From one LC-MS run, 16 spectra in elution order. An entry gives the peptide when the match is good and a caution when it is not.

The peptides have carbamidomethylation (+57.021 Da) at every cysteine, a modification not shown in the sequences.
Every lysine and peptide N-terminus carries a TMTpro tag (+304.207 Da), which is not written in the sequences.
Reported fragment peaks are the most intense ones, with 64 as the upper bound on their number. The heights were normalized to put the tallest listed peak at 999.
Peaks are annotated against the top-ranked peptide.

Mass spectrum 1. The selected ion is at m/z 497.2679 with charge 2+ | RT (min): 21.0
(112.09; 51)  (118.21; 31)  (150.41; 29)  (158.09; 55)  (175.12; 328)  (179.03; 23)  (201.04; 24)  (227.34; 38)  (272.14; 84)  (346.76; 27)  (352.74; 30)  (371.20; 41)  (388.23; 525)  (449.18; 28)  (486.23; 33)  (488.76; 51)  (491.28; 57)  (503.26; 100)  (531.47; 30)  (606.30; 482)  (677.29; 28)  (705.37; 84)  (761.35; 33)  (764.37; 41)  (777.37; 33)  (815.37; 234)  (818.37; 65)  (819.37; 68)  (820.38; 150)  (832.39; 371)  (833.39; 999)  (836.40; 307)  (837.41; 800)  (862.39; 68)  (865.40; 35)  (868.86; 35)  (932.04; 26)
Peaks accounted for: no ion series assigned
Sequences that fit: no confident match

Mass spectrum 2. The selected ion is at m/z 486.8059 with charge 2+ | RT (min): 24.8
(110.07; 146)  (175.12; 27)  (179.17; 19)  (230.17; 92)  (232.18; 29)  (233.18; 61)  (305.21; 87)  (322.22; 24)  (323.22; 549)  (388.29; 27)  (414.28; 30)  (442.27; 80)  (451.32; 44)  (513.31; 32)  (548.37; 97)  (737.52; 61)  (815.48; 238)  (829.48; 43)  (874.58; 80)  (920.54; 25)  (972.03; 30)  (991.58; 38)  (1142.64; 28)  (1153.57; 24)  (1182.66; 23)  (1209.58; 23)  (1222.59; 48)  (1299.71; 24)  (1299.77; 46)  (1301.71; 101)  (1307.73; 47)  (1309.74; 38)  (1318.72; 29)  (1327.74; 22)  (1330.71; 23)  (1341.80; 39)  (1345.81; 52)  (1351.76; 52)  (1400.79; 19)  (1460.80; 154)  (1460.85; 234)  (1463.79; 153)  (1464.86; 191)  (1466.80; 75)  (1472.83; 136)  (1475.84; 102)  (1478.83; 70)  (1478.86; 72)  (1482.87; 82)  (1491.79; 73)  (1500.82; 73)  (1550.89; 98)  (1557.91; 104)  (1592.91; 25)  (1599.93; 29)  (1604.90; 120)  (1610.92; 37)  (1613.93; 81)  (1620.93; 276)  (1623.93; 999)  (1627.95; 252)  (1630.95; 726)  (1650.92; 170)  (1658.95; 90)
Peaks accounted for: no ion series assigned
Sequences that fit: no reliable match

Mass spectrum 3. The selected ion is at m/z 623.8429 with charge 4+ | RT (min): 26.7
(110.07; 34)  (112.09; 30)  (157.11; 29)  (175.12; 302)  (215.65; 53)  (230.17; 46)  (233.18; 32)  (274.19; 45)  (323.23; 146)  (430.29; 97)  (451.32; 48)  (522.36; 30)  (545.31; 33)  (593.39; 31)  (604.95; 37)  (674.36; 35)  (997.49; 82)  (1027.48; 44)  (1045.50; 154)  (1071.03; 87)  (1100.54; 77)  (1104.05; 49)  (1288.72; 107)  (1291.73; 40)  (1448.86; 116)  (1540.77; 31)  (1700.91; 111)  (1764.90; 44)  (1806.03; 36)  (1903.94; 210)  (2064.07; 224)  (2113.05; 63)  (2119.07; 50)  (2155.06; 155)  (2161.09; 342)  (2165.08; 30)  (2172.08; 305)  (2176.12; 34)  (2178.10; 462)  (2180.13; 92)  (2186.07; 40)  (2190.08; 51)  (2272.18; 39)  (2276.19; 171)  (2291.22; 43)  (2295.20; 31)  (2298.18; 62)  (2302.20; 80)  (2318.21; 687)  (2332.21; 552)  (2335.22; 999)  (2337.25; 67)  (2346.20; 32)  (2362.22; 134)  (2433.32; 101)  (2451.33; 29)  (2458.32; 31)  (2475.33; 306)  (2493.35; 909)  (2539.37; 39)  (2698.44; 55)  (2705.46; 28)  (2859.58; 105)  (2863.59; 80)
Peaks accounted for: no ion series assigned
Sequences that fit: no reliable match

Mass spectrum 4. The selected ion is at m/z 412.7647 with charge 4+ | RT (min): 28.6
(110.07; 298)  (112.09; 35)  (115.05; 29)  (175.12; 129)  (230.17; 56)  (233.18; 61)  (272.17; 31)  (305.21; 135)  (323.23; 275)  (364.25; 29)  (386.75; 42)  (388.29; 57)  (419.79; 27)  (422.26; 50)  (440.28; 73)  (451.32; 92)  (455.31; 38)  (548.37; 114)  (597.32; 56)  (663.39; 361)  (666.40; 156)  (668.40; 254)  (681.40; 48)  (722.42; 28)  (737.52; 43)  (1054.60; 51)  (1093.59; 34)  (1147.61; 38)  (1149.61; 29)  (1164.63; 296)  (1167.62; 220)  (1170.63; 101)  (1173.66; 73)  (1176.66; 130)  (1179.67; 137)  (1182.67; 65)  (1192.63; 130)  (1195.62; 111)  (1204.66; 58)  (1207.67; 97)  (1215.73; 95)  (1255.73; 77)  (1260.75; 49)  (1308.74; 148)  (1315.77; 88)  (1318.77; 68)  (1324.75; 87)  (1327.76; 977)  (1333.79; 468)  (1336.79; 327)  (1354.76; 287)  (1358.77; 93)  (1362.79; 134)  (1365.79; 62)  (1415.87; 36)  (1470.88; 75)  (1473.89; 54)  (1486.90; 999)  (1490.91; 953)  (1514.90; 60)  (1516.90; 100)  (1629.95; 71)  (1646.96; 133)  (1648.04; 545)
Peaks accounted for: no ion series assigned
Sequences that fit: no confident match

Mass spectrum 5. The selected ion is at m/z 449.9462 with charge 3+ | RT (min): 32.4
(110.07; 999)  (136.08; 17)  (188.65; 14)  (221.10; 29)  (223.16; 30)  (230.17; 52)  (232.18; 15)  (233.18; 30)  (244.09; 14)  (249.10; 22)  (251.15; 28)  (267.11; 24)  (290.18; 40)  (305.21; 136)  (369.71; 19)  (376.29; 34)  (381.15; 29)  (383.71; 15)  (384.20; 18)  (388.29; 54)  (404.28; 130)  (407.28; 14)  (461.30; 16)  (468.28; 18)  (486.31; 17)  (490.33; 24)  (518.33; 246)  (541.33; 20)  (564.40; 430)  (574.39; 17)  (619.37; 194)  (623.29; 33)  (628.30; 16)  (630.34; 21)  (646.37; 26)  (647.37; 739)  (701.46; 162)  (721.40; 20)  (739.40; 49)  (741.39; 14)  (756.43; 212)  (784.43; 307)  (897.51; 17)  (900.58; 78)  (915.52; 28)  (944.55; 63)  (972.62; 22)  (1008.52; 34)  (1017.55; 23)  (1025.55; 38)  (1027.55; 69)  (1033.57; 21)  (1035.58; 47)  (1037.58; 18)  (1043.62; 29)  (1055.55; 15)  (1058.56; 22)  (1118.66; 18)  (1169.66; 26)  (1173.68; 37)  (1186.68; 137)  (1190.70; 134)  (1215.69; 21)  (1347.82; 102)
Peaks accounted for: no ion series assigned
Sequences that fit: not identified

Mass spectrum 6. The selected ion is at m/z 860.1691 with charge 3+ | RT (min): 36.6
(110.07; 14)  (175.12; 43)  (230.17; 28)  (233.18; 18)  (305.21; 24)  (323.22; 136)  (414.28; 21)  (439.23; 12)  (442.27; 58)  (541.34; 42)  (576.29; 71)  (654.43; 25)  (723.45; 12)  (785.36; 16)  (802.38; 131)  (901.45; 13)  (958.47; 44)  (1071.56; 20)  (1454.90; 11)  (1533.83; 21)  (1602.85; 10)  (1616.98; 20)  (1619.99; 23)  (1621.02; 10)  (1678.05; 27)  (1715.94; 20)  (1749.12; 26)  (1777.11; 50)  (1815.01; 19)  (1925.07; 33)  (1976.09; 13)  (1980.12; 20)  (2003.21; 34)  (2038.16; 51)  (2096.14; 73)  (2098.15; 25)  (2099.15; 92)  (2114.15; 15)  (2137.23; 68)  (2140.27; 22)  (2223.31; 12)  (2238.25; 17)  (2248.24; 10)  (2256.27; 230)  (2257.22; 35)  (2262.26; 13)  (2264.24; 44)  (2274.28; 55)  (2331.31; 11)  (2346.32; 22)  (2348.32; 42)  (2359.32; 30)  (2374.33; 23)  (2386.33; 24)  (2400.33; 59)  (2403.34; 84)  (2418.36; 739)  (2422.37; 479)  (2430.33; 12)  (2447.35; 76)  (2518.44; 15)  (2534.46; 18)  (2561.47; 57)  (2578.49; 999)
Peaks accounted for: no ion series assigned
Sequences that fit: unidentified

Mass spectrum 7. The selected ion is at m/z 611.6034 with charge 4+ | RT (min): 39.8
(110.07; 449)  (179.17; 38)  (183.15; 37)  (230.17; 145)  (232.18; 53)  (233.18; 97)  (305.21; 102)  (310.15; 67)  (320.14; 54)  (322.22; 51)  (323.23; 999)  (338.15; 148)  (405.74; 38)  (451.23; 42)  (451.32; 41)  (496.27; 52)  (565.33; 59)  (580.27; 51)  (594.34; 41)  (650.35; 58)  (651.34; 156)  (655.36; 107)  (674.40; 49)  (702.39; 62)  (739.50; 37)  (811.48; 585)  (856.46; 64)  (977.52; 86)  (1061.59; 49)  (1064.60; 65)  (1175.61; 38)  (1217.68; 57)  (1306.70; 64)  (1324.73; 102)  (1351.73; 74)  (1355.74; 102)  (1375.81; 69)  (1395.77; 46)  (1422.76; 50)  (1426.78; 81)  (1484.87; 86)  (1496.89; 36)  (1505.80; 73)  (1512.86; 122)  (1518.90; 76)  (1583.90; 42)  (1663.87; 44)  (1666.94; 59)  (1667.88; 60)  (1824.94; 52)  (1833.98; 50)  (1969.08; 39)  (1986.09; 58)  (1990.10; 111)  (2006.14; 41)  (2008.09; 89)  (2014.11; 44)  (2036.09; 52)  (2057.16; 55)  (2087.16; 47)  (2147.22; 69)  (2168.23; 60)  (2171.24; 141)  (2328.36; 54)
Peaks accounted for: no ion series assigned
Sequences that fit: none found

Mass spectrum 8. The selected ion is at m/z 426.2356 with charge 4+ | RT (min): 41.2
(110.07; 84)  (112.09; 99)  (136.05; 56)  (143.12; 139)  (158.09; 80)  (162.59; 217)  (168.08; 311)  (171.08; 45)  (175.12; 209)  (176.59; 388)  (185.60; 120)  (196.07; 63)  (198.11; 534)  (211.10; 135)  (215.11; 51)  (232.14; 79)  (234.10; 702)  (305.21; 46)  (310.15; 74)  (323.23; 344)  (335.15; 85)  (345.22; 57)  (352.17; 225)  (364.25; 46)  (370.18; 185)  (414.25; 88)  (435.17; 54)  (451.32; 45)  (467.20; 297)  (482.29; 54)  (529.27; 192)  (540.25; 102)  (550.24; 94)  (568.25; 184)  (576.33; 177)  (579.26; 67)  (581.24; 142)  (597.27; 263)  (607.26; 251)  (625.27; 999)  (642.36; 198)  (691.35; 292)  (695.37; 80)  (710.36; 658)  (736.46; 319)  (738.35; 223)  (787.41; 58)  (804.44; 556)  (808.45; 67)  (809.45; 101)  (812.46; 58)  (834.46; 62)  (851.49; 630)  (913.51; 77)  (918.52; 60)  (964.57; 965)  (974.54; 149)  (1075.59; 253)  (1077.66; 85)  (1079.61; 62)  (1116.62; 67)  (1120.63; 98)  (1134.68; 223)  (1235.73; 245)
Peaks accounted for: no ion series assigned
Sequences that fit: unassigned

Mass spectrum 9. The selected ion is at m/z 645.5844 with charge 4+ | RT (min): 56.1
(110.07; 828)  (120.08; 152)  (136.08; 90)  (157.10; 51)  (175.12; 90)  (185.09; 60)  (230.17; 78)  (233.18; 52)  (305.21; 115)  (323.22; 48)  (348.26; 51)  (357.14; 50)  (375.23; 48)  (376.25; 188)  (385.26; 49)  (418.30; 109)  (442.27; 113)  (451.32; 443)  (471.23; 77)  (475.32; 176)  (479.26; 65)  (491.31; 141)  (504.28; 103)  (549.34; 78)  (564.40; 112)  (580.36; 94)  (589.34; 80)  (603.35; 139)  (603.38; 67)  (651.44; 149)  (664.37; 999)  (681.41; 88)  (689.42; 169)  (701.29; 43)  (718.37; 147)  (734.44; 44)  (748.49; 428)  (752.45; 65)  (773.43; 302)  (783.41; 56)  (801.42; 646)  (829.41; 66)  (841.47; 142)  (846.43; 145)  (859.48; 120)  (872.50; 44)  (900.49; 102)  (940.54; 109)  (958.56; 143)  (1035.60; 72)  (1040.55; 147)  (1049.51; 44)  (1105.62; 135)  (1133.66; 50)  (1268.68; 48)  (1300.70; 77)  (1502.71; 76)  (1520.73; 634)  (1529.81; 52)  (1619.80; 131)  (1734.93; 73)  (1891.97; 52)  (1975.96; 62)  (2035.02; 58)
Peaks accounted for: no ion series assigned
Sequences that fit: no confident match

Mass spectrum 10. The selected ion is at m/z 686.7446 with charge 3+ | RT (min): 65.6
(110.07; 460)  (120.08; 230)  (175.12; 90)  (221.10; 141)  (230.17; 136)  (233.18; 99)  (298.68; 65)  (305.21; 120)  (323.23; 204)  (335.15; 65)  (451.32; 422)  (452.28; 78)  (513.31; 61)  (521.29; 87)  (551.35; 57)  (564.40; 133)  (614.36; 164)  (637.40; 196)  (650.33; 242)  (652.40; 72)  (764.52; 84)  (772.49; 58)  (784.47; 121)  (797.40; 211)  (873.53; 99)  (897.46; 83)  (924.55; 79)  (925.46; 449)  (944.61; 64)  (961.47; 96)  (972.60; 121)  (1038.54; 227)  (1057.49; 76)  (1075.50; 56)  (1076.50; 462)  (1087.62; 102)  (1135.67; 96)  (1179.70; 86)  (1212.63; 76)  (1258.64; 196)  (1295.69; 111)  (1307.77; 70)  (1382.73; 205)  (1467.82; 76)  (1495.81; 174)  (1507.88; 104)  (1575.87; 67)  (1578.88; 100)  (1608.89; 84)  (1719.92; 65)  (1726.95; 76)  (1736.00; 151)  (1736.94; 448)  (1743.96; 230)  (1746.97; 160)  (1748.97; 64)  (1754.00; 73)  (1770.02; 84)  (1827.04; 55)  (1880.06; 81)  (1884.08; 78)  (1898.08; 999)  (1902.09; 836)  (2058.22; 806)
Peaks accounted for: no ion series assigned
Sequences that fit: no peptide assigned

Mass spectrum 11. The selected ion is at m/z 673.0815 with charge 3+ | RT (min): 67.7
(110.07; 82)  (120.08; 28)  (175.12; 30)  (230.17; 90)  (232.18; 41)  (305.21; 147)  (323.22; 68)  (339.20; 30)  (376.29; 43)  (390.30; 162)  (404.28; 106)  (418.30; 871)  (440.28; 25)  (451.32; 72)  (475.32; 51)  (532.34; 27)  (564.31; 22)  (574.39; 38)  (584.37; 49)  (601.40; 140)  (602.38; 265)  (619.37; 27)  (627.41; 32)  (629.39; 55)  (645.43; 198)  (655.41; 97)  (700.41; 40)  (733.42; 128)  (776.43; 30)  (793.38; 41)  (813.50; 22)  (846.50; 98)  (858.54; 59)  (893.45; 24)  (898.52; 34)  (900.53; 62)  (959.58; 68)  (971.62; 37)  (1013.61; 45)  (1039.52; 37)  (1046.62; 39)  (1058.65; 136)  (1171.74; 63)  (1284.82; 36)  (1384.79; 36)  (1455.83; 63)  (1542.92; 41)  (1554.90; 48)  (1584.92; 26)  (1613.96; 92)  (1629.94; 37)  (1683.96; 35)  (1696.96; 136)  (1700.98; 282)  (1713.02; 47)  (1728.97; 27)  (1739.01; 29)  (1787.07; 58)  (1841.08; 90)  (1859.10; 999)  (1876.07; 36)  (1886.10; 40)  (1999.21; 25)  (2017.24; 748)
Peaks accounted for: 451.32 y1 +K, 418.30 b1 +I, 532.34 b2 +N, 619.37 b5^2 +KCL, 390.30 a1, 2017.24 parent, 305.21 whole tag
Sequences that fit:
1) INKCLESIK - unlikely, 30%

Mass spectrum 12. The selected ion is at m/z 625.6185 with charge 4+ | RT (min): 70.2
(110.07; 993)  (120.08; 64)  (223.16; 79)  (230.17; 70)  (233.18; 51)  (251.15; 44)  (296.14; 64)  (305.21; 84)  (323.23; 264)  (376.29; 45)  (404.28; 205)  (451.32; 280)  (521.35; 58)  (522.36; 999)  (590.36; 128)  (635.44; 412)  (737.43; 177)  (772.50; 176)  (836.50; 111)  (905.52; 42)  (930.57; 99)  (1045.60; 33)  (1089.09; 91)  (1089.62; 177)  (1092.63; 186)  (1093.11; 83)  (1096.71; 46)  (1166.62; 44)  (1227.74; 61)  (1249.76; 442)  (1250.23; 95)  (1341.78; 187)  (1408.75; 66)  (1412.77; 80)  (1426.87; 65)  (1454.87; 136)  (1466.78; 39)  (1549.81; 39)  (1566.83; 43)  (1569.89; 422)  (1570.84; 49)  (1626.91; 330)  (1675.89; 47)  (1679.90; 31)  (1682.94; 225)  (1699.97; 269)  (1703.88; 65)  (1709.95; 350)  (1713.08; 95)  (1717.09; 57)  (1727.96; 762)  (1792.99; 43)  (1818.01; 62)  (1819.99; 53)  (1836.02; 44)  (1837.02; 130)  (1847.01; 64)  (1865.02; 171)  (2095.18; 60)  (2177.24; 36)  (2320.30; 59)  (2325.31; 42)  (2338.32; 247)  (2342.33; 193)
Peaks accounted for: no ion series assigned
Sequences that fit: none found

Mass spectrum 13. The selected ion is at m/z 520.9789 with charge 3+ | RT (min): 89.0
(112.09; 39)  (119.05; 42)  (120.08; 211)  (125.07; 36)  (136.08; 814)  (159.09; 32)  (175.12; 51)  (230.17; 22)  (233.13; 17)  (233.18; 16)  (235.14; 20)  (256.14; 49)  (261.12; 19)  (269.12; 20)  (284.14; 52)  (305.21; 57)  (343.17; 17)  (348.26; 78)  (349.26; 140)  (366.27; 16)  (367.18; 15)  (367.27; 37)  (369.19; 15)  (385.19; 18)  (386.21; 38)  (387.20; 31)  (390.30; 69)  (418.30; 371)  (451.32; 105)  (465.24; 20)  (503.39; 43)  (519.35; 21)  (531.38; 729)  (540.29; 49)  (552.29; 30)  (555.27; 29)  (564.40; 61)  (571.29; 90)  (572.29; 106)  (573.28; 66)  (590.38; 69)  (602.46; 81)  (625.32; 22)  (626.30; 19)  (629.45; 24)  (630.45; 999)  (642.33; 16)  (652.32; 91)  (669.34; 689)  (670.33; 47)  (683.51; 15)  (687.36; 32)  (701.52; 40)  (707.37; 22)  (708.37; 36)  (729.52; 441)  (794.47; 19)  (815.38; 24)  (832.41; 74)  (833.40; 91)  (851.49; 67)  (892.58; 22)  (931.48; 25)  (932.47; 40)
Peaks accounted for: no ion series assigned
Sequences that fit: unassigned

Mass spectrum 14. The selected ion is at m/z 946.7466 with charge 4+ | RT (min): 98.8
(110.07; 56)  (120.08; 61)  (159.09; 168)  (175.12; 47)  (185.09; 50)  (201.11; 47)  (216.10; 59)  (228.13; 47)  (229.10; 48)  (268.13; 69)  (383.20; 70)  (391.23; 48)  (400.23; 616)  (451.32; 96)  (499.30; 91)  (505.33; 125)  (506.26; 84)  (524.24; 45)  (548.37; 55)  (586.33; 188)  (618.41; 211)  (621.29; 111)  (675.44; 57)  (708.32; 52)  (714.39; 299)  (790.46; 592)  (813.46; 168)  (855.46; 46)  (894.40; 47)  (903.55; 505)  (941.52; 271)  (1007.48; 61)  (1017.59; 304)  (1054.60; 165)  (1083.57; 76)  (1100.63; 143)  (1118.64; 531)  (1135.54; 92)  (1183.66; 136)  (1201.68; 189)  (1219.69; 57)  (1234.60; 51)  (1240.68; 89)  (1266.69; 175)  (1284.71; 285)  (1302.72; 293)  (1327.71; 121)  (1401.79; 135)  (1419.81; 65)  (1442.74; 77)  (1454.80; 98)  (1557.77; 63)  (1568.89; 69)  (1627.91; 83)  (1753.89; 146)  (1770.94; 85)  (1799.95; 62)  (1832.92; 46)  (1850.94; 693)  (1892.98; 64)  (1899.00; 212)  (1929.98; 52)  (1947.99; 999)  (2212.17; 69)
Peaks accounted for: no ion series assigned
Sequences that fit: no confident match

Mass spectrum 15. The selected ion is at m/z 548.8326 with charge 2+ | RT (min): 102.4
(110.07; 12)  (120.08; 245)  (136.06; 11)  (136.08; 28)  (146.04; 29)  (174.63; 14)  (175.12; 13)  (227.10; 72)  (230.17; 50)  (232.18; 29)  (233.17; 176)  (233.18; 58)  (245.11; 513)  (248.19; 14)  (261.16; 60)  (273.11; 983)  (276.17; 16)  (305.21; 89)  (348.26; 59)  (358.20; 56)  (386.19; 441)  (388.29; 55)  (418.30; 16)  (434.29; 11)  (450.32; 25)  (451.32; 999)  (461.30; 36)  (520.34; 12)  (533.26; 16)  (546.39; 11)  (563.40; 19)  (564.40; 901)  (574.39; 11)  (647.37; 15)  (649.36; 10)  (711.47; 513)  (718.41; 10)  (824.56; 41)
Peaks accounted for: no ion series assigned
Sequences that fit: unidentified

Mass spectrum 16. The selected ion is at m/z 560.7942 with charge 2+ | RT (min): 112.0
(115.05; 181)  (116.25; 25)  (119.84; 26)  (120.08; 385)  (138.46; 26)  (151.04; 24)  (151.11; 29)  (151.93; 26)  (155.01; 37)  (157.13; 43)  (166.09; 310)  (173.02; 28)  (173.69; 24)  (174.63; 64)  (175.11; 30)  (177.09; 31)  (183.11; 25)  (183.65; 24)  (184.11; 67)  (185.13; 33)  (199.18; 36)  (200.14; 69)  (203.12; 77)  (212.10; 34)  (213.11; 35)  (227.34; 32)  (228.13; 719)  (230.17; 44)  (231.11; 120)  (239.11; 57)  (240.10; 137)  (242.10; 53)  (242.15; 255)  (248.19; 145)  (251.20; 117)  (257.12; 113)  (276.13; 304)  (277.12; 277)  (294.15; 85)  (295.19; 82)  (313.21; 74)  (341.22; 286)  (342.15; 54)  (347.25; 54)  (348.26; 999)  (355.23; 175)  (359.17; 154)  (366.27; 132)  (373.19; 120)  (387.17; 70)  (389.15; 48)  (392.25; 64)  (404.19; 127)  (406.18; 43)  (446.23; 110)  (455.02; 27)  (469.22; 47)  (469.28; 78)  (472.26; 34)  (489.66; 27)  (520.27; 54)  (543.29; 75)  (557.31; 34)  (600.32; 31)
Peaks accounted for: no ion series assigned
Sequences that fit: no confident match

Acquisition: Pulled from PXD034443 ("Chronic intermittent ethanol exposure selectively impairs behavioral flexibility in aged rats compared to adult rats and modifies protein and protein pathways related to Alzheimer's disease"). The sample was sourced from Rattus norvegicus. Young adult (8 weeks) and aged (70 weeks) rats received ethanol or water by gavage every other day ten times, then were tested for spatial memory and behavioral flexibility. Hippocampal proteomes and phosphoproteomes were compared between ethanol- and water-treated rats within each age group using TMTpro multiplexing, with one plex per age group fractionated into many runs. Sample details: material: hippocampus; time: aged (70 weeks old at start); tmt mix: ethanol gavage and water gavage rats; fraction: 4. Proteins were proteolysed with trypsin. Instrument used: Q Exactive HF.